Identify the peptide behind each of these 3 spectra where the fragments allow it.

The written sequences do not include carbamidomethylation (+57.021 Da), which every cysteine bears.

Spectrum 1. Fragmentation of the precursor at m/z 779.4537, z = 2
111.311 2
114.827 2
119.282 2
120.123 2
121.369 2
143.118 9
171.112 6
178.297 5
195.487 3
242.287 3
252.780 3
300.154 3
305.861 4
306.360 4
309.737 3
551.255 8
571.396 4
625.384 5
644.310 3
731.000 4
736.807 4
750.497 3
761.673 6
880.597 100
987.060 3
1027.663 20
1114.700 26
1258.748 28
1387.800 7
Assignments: 143.118 -> a2, 171.112 -> b2, 300.154 -> b3, 1258.748 -> y11, 1387.800 -> y12
Sequences that fit:
1. LGEFDVLVGINLLR (confidence 60%)

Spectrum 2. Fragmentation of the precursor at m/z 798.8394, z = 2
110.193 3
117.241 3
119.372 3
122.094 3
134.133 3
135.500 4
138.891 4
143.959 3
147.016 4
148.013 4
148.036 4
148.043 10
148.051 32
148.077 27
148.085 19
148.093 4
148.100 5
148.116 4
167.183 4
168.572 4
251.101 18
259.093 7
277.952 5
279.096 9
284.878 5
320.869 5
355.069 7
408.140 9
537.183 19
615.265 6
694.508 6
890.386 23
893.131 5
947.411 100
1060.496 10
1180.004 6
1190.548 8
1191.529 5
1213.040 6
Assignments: 408.140 -> b3, 537.183 -> b4, 1060.496 -> y9
Sequences that fit:
1. YEDERPDAQSACR (confidence 60%)

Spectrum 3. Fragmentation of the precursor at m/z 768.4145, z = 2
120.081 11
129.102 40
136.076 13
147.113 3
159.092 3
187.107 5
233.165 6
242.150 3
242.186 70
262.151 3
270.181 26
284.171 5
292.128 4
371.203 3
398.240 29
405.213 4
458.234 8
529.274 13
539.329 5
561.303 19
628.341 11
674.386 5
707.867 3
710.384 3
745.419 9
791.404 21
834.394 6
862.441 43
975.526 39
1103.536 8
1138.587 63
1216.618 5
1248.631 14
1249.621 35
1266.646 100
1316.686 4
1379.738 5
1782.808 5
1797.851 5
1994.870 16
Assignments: 129.102 -> a2, 136.076 -> imm(Y), 147.113 -> y1, 159.092 -> imm(W), 561.303 -> y4, 674.386 -> y5, 745.419 -> y6, 791.404 -> b7, 862.441 -> b8, 975.526 -> b9, 1379.738 -> y11
Sequences that fit:
1. GVYRLSDALWLDK (confidence 90%)

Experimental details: Protease: trypsin. Instrument for these spectra: Orbitrap Fusion Lumos. Where isotope peaks gave a fragment's charge, it was converted to its singly charged m/z.